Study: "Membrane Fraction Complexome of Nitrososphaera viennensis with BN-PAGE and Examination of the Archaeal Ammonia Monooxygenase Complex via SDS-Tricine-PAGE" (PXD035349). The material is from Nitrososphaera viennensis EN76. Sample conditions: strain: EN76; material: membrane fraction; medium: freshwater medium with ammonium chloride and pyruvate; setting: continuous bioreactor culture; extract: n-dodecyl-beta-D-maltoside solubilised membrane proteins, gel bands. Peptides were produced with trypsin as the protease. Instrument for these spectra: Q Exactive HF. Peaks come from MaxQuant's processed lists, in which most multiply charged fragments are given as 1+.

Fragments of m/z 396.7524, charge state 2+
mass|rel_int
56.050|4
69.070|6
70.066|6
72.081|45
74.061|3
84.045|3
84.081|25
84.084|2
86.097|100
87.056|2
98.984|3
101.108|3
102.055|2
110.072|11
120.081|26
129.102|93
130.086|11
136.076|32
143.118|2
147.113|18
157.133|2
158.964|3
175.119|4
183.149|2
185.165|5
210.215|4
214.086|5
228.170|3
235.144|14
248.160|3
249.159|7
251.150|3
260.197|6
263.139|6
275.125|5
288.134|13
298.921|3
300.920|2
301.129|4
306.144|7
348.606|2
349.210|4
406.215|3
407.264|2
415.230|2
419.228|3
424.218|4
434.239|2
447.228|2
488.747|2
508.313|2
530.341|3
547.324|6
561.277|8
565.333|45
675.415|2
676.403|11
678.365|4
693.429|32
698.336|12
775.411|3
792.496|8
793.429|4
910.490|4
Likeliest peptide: VKGTFLK (99%)
Modifications: none
Chemical formula: C38H65N9O9
Calculated monoisotopic mass: 791.4905 Da
Share of listed intensity explained: 70%
Bonds covered: 6 of 6
From protein: Neurotransmitter-gated ion-channel transmembrane domain-containing protein (NVIE_021530, A0A060HTK4)
Location: 112-118
Protein's organism: Nitrososphaera viennensis
Matched peaks: 86.097: imm(L/I) | 129.102: y1-H2O | 565.333: y5 | 72.081: imm(V) | 693.429: y6 | 120.081: imm(F) | 84.081: imm(K-NH3) | 147.113: y1 | 288.134: internal GTF-H2O | 676.403: y6-NH3 | 130.086: y1-NH3 | 792.496: parent | 306.144: internal GTF | 260.197: y2 | 547.324: y5-H2O | 419.228: internal GTFL | 74.061: imm(T) | 228.170: b2 | 101.108: imm(K) | 407.264: y3 | 508.313: y4 | 675.415: y6-H2O | 434.239: internal KGTF